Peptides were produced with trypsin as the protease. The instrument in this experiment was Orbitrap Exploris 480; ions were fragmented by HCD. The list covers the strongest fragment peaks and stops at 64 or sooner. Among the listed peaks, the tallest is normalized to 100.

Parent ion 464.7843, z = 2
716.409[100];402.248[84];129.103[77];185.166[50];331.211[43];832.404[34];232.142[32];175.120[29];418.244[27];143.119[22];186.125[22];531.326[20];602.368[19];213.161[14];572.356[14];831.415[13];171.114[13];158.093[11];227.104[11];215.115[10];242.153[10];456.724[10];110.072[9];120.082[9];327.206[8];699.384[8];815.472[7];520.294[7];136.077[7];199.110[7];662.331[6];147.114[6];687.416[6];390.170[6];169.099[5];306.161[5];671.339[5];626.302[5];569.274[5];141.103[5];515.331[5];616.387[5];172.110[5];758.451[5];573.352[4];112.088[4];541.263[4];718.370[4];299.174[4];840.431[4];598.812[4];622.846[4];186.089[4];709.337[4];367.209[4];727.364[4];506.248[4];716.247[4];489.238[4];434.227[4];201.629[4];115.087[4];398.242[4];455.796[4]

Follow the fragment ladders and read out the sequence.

The uncharged mass of the precursor at m/z 464.7843 (2+) is 927.554 Da.

y ladder, read from the C-terminal end, beginning with water plus a proton (19.018):
y1 175.120: +156.102 = R
y? 418.244: +243.124 = a gap, perhaps D + K, or R + S
y? 531.326: +113.082 = L/I
y? 602.368: +71.042 = A
y? 716.409: +114.041 = N
y? 815.472: +99.063 = V
What is left from the last y ion to MH+: 113.09 = L/I

b-ion series, N-terminus onward, starting at 1.007 (a proton):
b2 213.161: +212.154 = a gap, perhaps L/I + V
b3 327.206: +114.045 = N
b4 398.242: +71.036 = A

Sequence with mass gaps: LVNAL[243.124 Da]R. L = Leu or Ile.

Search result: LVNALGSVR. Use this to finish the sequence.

GSV accounts for the 243.124 gap (calc. 243.122).
Whole peptide: calculated 927.550 Da, measured 927.554.

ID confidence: very high
Peak labels: 175.120 y1; 418.244 y4; 531.326 y5; 602.368 y6; 716.409 y7; 815.472 y8; 213.161 b2; 327.206 b3; 398.242 b4; 158.093 y1-NH3; 699.384 y7-NH3; 185.166 a2; 242.153 internal-ALG; 299.174 internal-NAL; 112.088 R-NH3 immonium
Likely co-fragmented peptide: GKPEYVHTLNGSGLAVGR [z=4] - 186.125 b2; 232.142 y2; 331.211 y3; 402.248 y4; 515.331 y5; 572.356 y6